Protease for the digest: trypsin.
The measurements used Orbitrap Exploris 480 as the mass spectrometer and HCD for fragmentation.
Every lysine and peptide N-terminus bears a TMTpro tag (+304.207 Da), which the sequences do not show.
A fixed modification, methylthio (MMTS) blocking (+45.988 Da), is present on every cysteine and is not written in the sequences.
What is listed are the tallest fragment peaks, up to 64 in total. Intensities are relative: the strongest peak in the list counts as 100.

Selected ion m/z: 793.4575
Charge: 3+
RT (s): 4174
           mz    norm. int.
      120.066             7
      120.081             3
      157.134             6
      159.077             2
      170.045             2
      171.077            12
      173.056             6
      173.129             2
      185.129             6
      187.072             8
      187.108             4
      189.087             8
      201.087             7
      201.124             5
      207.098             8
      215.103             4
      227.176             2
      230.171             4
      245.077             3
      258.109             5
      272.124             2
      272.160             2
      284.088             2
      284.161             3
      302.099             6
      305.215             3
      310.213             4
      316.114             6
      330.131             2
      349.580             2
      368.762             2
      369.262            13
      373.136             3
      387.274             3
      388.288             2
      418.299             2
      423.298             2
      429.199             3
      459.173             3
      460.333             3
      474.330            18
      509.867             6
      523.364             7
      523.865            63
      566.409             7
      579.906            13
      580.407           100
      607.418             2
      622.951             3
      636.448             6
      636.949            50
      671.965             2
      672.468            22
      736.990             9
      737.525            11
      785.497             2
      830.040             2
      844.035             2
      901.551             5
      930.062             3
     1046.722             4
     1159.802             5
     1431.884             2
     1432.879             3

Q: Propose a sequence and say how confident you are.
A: KPLVIIAEDVDGEALST
Chance of being right: 0.99

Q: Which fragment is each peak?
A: {"120.066": "y1", "157.134": "int(IA-CO)", "159.077": "int(GE-CO)", "173.056": "int(DG)", "173.129": "int(LS-CO)", "185.129": "int(IA)", "187.072": "int(GE)", "187.108": "int(DV-CO)", "189.087": "y2-H2O", "201.087": "int(AE)", "201.124": "int(LS)", "207.098": "y2", "215.103": "int(DV)", "227.176": "int(II)", "245.077": "int(ED)", "258.109": "int(GEA)", "272.124": "int(VDG)", "272.160": "int(ALS)", "284.088": "int(DGE-H2O)", "302.099": "int(DGE)", "305.215": "intact tag", "310.213": "int(PLV)", "316.114": "int(AED)", "330.131": "int(DVD)", "369.262": "b1++", "373.136": "int(DGEA)", "423.298": "int(PLVI)", "429.199": "int(IAED)", "459.173": "int(EDVD)", "474.330": "b3++", "523.865": "b4++", "580.407": "b5++", "607.418": "int(PLVIIA)", "636.949": "b6++", "672.468": "b7++", "736.990": "b8++", "737.525": "b1", "785.497": "b9-H2O++", "844.035": "b10++", "901.551": "b11++", "930.062": "b12++", "1046.722": "b4", "1159.802": "b5"}